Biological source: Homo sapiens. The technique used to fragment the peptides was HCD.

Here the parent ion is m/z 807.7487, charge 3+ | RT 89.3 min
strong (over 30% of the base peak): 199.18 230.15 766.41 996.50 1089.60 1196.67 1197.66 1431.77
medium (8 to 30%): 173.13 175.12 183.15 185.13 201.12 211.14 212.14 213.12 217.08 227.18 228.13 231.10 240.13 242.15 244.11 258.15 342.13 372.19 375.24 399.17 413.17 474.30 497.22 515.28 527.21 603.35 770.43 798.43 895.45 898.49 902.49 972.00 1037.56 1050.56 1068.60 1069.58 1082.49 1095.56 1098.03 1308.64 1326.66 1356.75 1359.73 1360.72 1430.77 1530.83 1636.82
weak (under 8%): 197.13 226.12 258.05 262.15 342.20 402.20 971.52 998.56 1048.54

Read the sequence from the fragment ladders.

The neutral mass is 2420.224 Da for the 3+ precursor at m/z 807.7487.

The y series is read from the C-terminus and starts from water plus a proton (19.018):
y1 175.12: +156.10 = R
y2 262.15: +87.03 = S
y3 375.24: +113.09 = L/I
y4 474.30: +99.06 = V
y5 603.35: +129.05 = E
y6 766.41: +163.06 = Y
y7 895.45: +129.04 = E
y8 996.50: +101.05 = T
y9 1095.56: +99.06 = V
From the end of the y ladder to the whole peptide (MH+): 1325.67 = a stretch of undetermined residues

Beginning at a proton (1.007), read the b ions from the N-terminus:
b2 227.18: +226.17 = a gap consistent with L/I + L/I
b3 342.20: +115.02 = D
b? 1326.66: +984.46 = a stretch of undetermined residues

From these steps alone: [226.17 Da]D[984.46 Da]VTEYEVLSR. Read L as L or I.

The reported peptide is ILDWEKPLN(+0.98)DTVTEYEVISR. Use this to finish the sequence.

IL accounts for the 226.17 gap (calc. 226.168).
WEKPLN(+0.98)DT accounts for the 984.46 gap (calc. 984.455).
Whole peptide: calculated 2420.211 Da, measured 2420.224.

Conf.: 0.99
Peaks accounted for: y1+ = 175.12, a2+ = 199.18, b2+ = 227.18, y2+ = 262.15, b3+ = 342.20, y3+ = 375.24, y4+ = 474.30, y5+ = 603.35, y6+ = 766.41, y7+ = 895.45, y8+ = 996.50, y9+ = 1095.56, y18++ = 1098.03, b11-H2O+ = 1308.64, b11+ = 1326.66, y14+ = 1636.82